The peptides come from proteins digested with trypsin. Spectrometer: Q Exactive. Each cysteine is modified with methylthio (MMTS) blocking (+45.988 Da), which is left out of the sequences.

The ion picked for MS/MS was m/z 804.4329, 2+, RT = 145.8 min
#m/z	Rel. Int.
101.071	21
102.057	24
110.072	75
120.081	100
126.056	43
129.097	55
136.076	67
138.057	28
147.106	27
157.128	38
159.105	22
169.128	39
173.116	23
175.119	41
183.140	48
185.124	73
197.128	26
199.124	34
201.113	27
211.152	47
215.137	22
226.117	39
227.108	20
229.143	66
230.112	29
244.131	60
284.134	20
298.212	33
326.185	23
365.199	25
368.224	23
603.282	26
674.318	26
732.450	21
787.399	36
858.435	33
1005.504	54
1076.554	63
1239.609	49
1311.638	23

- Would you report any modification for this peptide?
  No modification to report.

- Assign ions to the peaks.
  imm F	120.08
imm Y	136.08
y10	1076.55
y9	1005.50
y11	1239.61
y1	175.12
y7	787.40
b3	298.21
y8	858.44
y5	603.28
y6	674.32
imm Q	101.07

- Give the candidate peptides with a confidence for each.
  ALLAYAFALAGNQER
Certainty: 99%

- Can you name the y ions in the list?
  y1, y5, y6, y7, y8, y9, y10 and y11.

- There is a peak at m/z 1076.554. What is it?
  m/z 1076.554 is y10: the last 10 residues (AFALAGNQER), charge 1+.

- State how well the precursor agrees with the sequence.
  The theoretical m/z is 804.4306, which gives an error of +2.8 ppm.